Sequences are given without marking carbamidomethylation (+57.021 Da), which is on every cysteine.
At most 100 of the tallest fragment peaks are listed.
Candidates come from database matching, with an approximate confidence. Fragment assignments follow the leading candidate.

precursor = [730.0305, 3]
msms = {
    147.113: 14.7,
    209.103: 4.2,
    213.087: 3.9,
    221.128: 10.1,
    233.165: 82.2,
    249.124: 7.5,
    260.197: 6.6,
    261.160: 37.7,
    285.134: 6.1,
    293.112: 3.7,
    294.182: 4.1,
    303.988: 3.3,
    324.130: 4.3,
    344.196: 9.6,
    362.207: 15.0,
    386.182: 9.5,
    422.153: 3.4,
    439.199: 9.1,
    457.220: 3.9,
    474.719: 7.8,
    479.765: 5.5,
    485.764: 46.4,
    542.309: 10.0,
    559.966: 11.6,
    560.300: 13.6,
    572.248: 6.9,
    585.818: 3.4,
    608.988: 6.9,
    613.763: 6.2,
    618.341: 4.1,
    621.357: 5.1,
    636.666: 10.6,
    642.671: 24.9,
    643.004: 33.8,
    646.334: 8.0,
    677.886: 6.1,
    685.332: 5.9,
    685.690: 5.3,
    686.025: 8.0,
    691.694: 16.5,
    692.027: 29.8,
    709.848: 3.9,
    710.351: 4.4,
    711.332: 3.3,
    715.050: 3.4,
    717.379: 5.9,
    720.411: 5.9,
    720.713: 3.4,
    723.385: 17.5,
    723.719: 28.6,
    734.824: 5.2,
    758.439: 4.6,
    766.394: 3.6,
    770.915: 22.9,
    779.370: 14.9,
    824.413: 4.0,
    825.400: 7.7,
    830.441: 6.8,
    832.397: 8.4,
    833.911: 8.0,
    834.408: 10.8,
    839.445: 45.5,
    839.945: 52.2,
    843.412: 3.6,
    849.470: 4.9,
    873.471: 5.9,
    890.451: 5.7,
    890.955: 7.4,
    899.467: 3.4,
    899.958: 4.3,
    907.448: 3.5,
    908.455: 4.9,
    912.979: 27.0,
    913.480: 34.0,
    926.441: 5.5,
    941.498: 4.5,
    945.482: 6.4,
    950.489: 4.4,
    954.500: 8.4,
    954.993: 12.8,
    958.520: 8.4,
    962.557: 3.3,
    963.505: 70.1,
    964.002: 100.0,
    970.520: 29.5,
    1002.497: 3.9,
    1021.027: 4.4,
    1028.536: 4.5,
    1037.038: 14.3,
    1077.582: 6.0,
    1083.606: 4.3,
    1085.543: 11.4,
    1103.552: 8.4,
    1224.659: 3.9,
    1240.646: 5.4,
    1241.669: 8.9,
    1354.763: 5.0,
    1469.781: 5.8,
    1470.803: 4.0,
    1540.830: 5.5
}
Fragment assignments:
y1 +K 147.11
y2 +F 294.18
y5 +VDI 621.36
y7 +EV 849.47
y8 +L 962.56
y9 +D 1077.58
y10 +Y 1240.65
b8^2 439.20
b9^2 +A 474.72
b11^2 +YD 613.76
b13^2 +LE 734.82
Peptide matches: {"NTHATTHNAYDLEVVDIFK": "90%"}
Modifications: none; Formula: C97H146N26O32; Error: +4.6 ppm; Matched intensity: 6%; Cleavages seen: 9 of 18; Protein's organism: Bos taurus

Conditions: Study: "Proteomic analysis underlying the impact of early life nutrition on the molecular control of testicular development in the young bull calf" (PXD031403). Derived from Bos taurus. Testis tissue homogenized, digested with PreOmics iST kit; label-free DDA on Q Exactive HF-X with M-Class UPLC, C18 column, 85 min gradient. Recorded for this sample: material: testes parenchyma. enzyme=trypsin. Fragmentation was done with HCD.